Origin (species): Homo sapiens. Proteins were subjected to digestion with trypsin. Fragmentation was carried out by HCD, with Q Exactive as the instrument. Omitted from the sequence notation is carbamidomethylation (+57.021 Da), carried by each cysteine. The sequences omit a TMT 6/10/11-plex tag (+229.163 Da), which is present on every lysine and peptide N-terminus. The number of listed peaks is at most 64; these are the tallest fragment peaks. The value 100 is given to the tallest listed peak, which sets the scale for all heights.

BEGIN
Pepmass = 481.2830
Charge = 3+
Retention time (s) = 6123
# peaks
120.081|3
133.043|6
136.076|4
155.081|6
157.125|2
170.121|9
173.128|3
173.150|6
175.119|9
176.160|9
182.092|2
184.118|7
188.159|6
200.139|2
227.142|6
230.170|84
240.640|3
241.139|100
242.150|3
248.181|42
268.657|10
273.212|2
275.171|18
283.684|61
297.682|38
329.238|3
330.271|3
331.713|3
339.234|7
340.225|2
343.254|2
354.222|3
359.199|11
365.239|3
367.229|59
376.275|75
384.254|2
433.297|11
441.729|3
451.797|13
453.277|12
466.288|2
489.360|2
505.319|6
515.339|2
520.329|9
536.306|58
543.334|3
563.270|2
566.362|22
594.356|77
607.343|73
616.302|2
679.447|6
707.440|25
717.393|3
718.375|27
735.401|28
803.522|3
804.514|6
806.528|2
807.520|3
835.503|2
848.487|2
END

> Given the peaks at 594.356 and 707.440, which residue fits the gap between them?
The interval measures 113.084 and matches leucine or isoleucine (L/I), residue mass 113.084.

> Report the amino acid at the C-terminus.
Lysine [K].

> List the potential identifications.
HNLLQACK
Probability: 0.99

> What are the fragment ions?
Imm-C(cam) 133.04
b1^2 184.12
whole tag 230.17
b2^2 241.14
internal LQ 242.15
y2^2 268.66
b3^2 297.68
a1 339.23
b4^2 354.22
b1 367.23
y1 376.28
a2 453.28
y2 536.31
a3 566.36
b3 594.36
y3 607.34
a4 679.45
b4 707.44
y4-H2O 717.39
y4-NH3 718.38
y4 735.40
b5 835.50
y5 848.49

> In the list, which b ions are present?
b1, b2, b3, b4 and b5.